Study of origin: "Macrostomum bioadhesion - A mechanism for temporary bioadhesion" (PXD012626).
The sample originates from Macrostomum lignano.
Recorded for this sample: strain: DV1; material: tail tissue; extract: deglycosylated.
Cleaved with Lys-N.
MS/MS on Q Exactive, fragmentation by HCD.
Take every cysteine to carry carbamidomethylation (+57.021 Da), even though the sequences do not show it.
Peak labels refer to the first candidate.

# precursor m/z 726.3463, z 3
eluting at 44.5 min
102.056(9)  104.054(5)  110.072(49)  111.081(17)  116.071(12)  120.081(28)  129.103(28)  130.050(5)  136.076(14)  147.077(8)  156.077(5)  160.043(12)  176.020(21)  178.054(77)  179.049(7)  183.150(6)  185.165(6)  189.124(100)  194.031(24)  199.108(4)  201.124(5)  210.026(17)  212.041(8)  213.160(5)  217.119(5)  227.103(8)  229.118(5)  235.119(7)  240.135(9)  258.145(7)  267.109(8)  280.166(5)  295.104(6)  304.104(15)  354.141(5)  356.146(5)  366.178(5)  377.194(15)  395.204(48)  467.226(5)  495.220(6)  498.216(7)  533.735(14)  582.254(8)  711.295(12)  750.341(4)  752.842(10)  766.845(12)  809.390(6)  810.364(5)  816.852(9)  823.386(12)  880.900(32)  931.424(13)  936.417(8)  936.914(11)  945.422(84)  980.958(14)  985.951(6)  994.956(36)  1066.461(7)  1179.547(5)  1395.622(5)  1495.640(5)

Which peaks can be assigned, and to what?
189.124 → y2
945.422 → b16(2+)
110.072 → imm(H)
395.204 → b3
994.956 → b17(2+)
880.900 → b15(2+)
377.194 → b3-H2O
533.735 → b9(2+)
766.845 → b13(2+)
823.386 → b14(2+)
936.914 → b16-NH3(2+)
240.135 → b2-H2O
102.056 → imm(E)
267.109 → int. EH
227.103 → int. PE
936.417 → b16-H2O(2+)
498.216 → b8(2+)
258.145 → b2
235.119 → int. HP
1066.461 → b9
985.951 → b17-H2O(2+)
185.165 → int. VL-CO
495.220 → int. HLDE
1395.622 → b12
467.226 → int. ITDH
213.160 → int. VL
104.054 → imm(M)
366.178 → int. DHL
1179.547 → b10
354.141 → int. TDH
229.118 → int. LD
201.124 → int. LD-CO
356.146 → int. PEE
199.108 → int. PE-CO
750.341 → b6

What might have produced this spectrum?
KEHPEEMNAITDHLDEVLG, probability 0.99